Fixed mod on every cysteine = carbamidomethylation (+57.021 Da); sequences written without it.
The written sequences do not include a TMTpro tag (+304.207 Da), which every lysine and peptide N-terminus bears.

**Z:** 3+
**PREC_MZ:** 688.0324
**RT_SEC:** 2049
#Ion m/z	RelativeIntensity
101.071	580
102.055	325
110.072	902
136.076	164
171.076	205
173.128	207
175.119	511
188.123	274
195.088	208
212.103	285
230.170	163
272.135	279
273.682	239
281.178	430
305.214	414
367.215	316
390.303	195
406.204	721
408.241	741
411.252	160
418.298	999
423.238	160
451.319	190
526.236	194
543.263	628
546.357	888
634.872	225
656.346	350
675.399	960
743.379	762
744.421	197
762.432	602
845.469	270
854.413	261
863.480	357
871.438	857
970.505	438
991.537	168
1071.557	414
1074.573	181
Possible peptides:
#1 LQESTQTVQSLHGSSR, 0.99
PTMs: only the fixed ones; Elemental formula: C79[13C]7H145N25[15N]2O31; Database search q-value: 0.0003; From protein: Serine/threonine-protein kinase MRCK beta (CDC42BPB, Q9Y5S2); Measured neutral mass: 2061.075 Da
What each peak is: {"y1": 175.119, "y4": 406.204, "y5": 543.263, "y5++": 272.135, "y6": 656.346, "y7": 743.379, "y8": 871.438, "y9": 970.505, "y10": 1071.557, "b1": 418.298, "b2": 546.357, "b3": 675.399, "b4": 762.432, "b5": 863.480, "b6": 991.537, "y5-NH3": 526.236, "y8-NH3": 854.413, "b4-H2O": 744.421, "b5-H2O": 845.469, "b7-H2O": 1074.573, "a1": 390.303, "int. HG": 195.088, "Imm-Q": 101.071, "Imm-E": 102.055, "Imm-H": 110.072, "cleaved tag": 305.214}

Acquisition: Taxonomy: Homo sapiens. Sample conditions: strain: HEK293; material: cells; fraction: 8. The protease used was trypsin. Note that the data were acquired on Q Exactive with HCD fragmentation.